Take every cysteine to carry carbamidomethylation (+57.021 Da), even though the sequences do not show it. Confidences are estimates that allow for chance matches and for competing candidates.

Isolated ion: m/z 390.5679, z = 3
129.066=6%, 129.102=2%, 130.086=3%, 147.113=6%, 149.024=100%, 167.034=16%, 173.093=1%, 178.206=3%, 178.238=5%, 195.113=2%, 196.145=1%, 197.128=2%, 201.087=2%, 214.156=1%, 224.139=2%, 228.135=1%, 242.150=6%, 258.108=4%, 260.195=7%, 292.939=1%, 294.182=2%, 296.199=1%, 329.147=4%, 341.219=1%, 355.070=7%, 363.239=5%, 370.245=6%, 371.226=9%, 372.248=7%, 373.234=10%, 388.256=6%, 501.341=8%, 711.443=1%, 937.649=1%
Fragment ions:
- b2, 129.066
- y1-H2O, 129.102
- y1-NH3, 130.086
- y1, 147.113
- b3, 258.108
- y2, 260.195
- b4, 329.147
- internal LNL, 341.219
- y3-H2O, 370.245
- y3-NH3, 371.226
- y3, 388.256
- y4, 501.341
- y6-NH3, 711.443
Possible peptides:
#1 GAEALNLIQLK, probability 99%
Modifications: none | Precursor error: +0.3 ppm | Matched intensity: 26% | Backbone bonds with an ion: 7 of 10 | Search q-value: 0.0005 | Measured neutral mass: 1168.682 Da

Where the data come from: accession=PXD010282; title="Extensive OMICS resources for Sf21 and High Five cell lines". Species listed for the study: Spodoptera frugiperda and Trichoplusia ni. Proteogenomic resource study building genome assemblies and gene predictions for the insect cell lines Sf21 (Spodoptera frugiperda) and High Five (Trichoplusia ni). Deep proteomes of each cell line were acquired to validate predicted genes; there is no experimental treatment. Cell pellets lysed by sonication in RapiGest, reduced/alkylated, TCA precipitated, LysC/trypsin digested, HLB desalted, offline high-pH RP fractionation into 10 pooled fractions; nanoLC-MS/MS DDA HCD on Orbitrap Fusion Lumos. Conditions of this sample: strain: High Five; material: cells; extract: tryptic peptides, high pH reversed-phase prefractionated; method: MaxQuant Andromeda peak list, HCD FTMS. Digest: trypsin. Charge deconvolution was applied to those fragments whose charge was readable.